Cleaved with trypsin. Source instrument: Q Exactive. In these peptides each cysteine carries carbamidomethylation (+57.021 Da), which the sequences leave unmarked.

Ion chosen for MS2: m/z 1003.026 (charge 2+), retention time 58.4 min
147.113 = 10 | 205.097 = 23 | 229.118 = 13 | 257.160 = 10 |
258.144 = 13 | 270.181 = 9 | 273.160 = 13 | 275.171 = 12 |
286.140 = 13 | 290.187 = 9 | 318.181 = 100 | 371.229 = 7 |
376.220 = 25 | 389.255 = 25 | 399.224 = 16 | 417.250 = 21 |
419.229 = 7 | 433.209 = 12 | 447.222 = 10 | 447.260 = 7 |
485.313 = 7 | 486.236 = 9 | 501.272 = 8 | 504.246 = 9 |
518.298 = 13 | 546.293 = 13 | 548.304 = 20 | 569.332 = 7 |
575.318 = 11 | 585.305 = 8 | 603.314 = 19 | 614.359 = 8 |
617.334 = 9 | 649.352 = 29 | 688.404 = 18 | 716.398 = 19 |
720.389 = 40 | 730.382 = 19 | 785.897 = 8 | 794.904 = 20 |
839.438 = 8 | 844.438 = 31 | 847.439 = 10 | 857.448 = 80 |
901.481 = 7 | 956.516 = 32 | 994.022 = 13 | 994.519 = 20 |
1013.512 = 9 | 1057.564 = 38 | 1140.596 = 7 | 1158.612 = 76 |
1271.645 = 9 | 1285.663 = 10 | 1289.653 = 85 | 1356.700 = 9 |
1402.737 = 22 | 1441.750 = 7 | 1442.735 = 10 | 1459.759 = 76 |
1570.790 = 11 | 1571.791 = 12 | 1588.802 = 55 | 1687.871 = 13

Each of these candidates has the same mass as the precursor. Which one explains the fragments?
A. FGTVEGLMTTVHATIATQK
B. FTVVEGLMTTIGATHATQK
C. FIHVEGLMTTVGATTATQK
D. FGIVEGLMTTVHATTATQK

Choose D, FGIVEGLMTTVHATTATQK.

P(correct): 99%
Interpreted peaks: 147.11: y1, 275.17: y2, 376.22: y3, 447.26: y4, 548.30: y5, 649.35: y6, 720.39: y7, 857.45: y8, 956.52: y9, 1057.56: y10, 1158.61: y11, 1289.65: y12, 1402.74: y13, 1459.76: y14, 730.38: y14 2+, 1588.80: y15, 794.90: y15 2+, 1687.87: y16, 844.44: y16 2+, 205.10: b2, 318.18: b3, 417.25: b4, 546.29: b5, 603.31: b6, 716.40: b7, 847.44: b8, 1285.66: b12, 1356.70: b13, 257.16: y2-H2O, 258.14: y2-NH3, 839.44: y8-H2O, 1140.60: y11-H2O, 1271.65: y12-H2O, 1441.75: y14-H2O, 1442.74: y14-NH3, 1570.79: y15-H2O, 785.90: y15-H2O 2+, 585.31: b6-H2O, 290.19: a3, 389.26: a4, 518.30: a5, 575.32: a6, 688.40: a7, 994.02: prec-H2O 2+, 994.52: prec-NH3 2+, 229.12: internal-VE, 270.18: internal-GIV, 286.14: internal-VEG, 399.22: internal-GIVE, 433.21: internal-MTTV, 447.22: internal-LMTT, 1571.79: y15-H2O iso1